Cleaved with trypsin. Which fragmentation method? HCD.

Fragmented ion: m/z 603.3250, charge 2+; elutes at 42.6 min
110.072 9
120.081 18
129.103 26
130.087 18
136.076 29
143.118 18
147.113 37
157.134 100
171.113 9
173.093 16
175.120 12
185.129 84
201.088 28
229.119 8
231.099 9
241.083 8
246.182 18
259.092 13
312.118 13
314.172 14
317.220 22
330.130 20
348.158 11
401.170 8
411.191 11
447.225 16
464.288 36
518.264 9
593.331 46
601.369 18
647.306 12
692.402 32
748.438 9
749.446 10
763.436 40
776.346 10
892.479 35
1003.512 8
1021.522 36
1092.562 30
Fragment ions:
147.113 → y1+ +K
246.182 → y2+ +V
317.220 → y3+ +A
464.288 → y4+ +F
593.331 → y5+ +E
692.402 → y6+ +V
763.436 → y7+ +A
892.479 → y8+ +E
1021.522 → y9+ +E
1092.562 → y10+ +A
185.129 → b2+ +LA
314.172 → b3+ +E
129.103 → y1-H2O+
130.087 → y1-NH3+
1003.512 → y9-H2O+
157.134 → a2+
143.118 → AV-CO internal
171.113 → AV internal
173.093 → AE-CO internal
201.088 → AE internal
229.119 → VE internal
231.099 → EE-CO internal
241.083 → EE-H2O internal
259.092 → EE internal
312.118 → AEE-H2O internal
330.130 → AEE internal
348.158 → EFA internal
401.170 → AEEA internal
447.225 → AVEF internal
120.081 → imm. F
Sequences that fit: {"LAEEAVEFAVK": "99%"}
Modified residues: none
Formula: C55H88N12O18
Theoretical neutral mass: 1204.6340 Da
Error: +1.2 ppm
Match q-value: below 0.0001
Observed mass: 1204.635 Da